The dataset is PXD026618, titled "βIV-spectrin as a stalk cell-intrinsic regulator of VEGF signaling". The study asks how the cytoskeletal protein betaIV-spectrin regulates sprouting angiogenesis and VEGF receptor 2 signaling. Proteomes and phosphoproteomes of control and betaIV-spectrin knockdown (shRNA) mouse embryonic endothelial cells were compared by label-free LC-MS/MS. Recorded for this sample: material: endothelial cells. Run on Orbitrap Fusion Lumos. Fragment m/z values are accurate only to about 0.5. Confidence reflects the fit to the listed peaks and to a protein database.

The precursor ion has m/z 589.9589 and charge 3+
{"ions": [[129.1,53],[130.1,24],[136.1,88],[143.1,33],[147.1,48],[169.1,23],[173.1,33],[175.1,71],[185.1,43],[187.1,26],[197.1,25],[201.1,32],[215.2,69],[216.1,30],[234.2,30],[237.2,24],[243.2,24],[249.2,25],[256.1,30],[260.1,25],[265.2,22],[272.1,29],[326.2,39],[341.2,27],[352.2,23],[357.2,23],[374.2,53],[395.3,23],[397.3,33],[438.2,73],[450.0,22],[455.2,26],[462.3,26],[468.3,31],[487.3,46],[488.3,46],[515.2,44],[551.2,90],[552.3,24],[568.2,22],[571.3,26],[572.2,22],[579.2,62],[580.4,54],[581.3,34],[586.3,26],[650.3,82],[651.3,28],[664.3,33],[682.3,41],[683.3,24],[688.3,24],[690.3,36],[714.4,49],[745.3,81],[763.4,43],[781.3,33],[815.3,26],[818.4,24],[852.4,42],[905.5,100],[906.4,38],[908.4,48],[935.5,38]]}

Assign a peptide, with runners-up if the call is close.
LTHNDTVATTYLGM[+15.9949]SK
Chance of being right: 99%

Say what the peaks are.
{"551.2": "y5", "136.1": "immonium Y", "438.2": "y4", "215.2": "b2", "129.1": "y1-18", "714.4": "y6", "147.1": "y1", "763.4": "b7-18", "852.4": "b8", "682.3": "b6", "664.3": "b6-18", "234.2": "y2", "187.1": "a2", "815.3": "y7", "197.1": "b2-18", "552.3": "y5 isotope", "352.2": "b3"}

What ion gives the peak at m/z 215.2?
m/z 215.2 = b2; the first 2 residues (LT), charge 1+.

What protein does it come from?
Dysferlin (Dysf, Q9ESD7), residues 471 to 486.

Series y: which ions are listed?
y1, y2, y4, y5, y6 and y7.